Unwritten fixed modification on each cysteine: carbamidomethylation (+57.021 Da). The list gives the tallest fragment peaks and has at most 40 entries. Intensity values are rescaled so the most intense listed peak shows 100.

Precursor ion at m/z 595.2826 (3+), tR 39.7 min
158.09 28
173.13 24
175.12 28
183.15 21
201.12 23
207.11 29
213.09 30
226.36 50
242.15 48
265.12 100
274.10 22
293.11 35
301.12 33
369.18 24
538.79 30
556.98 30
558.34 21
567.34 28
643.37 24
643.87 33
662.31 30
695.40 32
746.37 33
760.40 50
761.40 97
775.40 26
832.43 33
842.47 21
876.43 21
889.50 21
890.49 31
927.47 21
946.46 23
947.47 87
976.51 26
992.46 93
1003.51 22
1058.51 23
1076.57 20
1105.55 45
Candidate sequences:
* YEDASLICSHYQGIK [probable]
Calculated monoisotopic mass: 1782.8247 Da | Precursor error: +0.7 ppm | Cleavages seen: 4 of 14 | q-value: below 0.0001 | From protein: Protein GREB1 (GREB1, Q4ZG55) | Residues: 1419-1433 | Organism: Homo sapiens | Order not fixed by the main ion series: Y1-E2, D3-L6, S9-K15
Ion assignments:
265.12: a2
274.10: internal-DAS
293.11: b2
746.37: y13++
832.43: y7
992.46: y8
1105.55: y9

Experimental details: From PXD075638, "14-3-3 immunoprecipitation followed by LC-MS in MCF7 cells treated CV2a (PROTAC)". Material from Homo sapiens was analysed. Recorded for this sample: strain: MCF7; material: cells; extract: pan-14-3-3 immunoprecipitation. Protein digestion was performed with trypsin. Fragmentation by HCD; spectra measured on Orbitrap Exploris 480.